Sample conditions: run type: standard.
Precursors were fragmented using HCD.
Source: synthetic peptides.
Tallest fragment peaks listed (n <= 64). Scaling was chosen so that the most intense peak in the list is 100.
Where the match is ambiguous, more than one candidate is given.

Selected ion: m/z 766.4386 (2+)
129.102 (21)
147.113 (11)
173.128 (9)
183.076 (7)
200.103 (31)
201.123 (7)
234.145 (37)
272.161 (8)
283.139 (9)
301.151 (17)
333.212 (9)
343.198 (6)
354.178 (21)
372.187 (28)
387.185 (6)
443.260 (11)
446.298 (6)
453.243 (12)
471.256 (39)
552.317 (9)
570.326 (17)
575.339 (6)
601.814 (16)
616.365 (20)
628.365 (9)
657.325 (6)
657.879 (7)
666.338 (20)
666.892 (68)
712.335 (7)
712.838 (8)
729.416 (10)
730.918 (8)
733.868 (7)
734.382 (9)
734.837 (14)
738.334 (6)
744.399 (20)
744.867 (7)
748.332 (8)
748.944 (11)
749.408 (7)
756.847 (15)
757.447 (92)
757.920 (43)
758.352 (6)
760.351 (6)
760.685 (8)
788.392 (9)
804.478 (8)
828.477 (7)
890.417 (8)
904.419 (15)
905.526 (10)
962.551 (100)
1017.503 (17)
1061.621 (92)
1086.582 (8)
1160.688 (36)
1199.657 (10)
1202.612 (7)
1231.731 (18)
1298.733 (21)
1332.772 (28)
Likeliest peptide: AQTAVVGTTKELVSK [99%]
PTMs: none
Elemental formula: C66H118N18O23
Mass error: +0.6 ppm
Intensity explained: 67%
Neutral mass: 1530.863 Da
Residues whose order the peaks leave open: T9-K10
Peaks accounted for:
ion	m/z
y1-H2O	129.102
y1	147.113
b2-NH3	183.076
b2	200.103
y2	234.145
internal-TAV	272.161
b3-H2O	283.139
b3	301.151
y3	333.212
b4-H2O	354.178
b4	372.187
a5	443.260
y4	446.298
b5-H2O	453.243
b5	471.256
b6-H2O	552.317
b6	570.326
y5	575.339
y12^2+	616.365
y13-H2O^2+	657.879
y13^2+	666.892
y14^2+	730.918
prec-NH3^2+	757.920
y7	804.478
y8	905.526
y9	962.551
y10	1061.621
b11	1086.582
y11	1160.688
b12	1199.657
y12	1231.731
b13	1298.733
y13	1332.772